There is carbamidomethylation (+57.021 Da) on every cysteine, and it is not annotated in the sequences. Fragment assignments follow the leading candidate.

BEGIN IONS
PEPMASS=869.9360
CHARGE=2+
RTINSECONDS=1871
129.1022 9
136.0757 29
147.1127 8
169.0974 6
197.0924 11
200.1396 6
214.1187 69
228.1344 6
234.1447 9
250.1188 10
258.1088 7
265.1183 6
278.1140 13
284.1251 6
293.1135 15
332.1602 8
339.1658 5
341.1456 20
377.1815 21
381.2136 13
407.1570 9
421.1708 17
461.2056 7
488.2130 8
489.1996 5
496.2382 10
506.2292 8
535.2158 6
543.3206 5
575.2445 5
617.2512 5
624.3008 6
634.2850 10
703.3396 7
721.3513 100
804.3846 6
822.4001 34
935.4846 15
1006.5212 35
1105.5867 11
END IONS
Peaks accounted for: [(147.11, "y1 +K"), (234.14, "y2 +S"), (381.21, "y3 +F"), (496.24, "y4 +D"), (624.30, "y6 +GA"), (721.35, "y7 +P"), (822.40, "y8 +T"), (935.48, "y9 +L"), (1006.52, "y10 +A"), (1105.59, "y11 +V"), (214.12, "b2 +VN"), (377.18, "b3 +Y"), (506.23, "b4 +E"), (634.29, "b5 +Q"), (804.38, "b7 +VA"), (129.10, "y1-H2O"), (703.34, "y7-H2O"), (197.09, "b2-NH3"), (488.21, "b4-H2O"), (489.20, "b4-NH3"), (617.25, "b5-NH3"), (200.14, "int(QV-CO)"), (228.13, "int(QV)"), (250.12, "int(NY-CO)"), (258.11, "int(EQ)"), (265.12, "int(YE-CO)"), (278.11, "int(NY)"), (293.11, "int(YE)"), (341.15, "int(PGAD)"), (407.16, "int(NYE)"), (421.17, "int(YEQ)"), (535.22, "int(NYEQ)"), (575.24, "int(PGADFS)"), (136.08, "Y immonium")]
Proposed peptide: VNYEQVALTPGADFSK
Reliability: very strong, 99%
Modified residues: none
Calculated monoisotopic mass: 1737.8574 Da
Matched intensity: 94%
Backbone bonds with an ion: 13 of 15
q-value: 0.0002
Neutral mass: 1737.857 Da

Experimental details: The digesting enzyme was trypsin. The spectra come from Q Exactive HF, and fragmentation was by HCD.